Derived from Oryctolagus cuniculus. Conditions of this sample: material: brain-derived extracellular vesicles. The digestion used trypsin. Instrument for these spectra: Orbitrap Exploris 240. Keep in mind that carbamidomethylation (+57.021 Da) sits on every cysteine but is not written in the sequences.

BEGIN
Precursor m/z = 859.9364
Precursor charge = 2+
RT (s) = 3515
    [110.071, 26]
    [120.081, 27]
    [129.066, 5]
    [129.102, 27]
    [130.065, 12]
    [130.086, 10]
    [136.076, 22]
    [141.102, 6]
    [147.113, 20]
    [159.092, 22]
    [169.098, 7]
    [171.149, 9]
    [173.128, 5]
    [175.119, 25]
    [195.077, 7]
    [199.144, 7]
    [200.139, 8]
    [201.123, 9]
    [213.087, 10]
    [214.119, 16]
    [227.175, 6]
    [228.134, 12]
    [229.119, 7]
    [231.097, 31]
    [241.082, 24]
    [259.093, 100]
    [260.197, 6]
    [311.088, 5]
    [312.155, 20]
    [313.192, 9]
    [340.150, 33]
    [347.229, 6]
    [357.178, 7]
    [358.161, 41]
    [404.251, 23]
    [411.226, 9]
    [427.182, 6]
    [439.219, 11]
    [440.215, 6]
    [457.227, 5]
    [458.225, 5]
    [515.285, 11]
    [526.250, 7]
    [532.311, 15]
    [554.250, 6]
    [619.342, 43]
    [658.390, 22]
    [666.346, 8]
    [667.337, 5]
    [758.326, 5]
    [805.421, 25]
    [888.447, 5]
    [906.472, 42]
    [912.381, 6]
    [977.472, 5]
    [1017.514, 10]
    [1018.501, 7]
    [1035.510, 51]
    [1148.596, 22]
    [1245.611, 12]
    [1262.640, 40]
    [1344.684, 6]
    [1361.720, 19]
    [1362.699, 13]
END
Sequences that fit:
1. EEVVNLETWSQGSLK	99%
Molecular formula: C75H119N19O27
Calculated monoisotopic mass: 1717.8523 Da
Precursor error: +3.5 ppm
Intensity explained: 72%
Cleavages seen: 13 of 14
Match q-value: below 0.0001
Precursor neutral mass: 1717.858 Da
Matched peaks: y1-H2O at 129.102, y1-NH3 at 130.086, y1 at 147.113, immonium W at 159.092, int VV-CO at 171.149, int SL-CO at 173.128, int VV at 199.144, int NL-CO at 200.139, int SL at 201.123, int VN at 214.119, int NL at 228.134, int EV at 229.119, a2 at 231.097, b2-H2O at 241.082, b2 at 259.093, y2 at 260.197, b3-H2O at 340.150, y3 at 347.229, int NLE at 357.178, b3 at 358.161, y4 at 404.251, b4-H2O at 439.219, b4 at 457.227, int NLET at 458.225, y5-NH3 at 515.285, y5 at 532.311, b5-NH3 at 554.250, y6 at 619.342, b6-H2O at 666.346, b6-NH3 at 667.337, y7 at 805.421, y8 at 906.472, y9 at 1035.510, y10 at 1148.596, y11-NH3 at 1245.611, y11 at 1262.640, y12-NH3 at 1344.684, y12 at 1361.720